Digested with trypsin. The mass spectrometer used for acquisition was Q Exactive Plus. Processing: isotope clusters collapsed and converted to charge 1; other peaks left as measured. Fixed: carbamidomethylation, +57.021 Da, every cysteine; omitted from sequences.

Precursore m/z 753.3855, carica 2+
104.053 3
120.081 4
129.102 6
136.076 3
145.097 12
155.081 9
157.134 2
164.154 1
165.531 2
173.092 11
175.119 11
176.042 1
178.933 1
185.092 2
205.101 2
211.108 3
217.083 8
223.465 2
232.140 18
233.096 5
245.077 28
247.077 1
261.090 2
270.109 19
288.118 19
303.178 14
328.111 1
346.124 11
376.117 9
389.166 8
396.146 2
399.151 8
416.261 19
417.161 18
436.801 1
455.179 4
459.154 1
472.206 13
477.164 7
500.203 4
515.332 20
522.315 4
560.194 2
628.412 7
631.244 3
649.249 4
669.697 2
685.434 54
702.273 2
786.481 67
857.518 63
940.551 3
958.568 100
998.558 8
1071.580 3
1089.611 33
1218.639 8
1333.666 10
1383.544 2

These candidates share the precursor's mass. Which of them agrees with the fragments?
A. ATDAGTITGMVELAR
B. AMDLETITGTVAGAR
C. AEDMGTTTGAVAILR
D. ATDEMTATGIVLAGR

Candidate D, ATDEMTATGIVLAGR.

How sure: 99%
Labelled peaks: 958.568 = y10; 786.481 = y8; 857.518 = y9; 685.434 = y7; 1089.611 = y11; 245.077 = internal-DE; 515.332 = y5; 416.261 = y4; 270.109 = b3-H2O; 288.118 = b3; 417.161 = b4; 232.140 = y2; 303.178 = y3; 145.097 = a2; 173.092 = b2; 346.124 = internal-TDE; 175.119 = y1; 1333.666 = y13; 155.081 = b2-H2O; 376.117 = internal-DEM; 399.151 = b4-H2O; 389.166 = a4; 1218.639 = y12; 217.083 = internal-TD; 628.412 = y6; 477.164 = internal-TDEM; 233.096 = internal-MT; 649.249 = b6; 940.551 = y10-H2O; 631.244 = b6-H2O; 104.053 = Imm-M; 205.101 = internal-MT-CO; 702.273 = b7-H2O; 261.090 = internal-EM; 328.111 = internal-TDE-H2O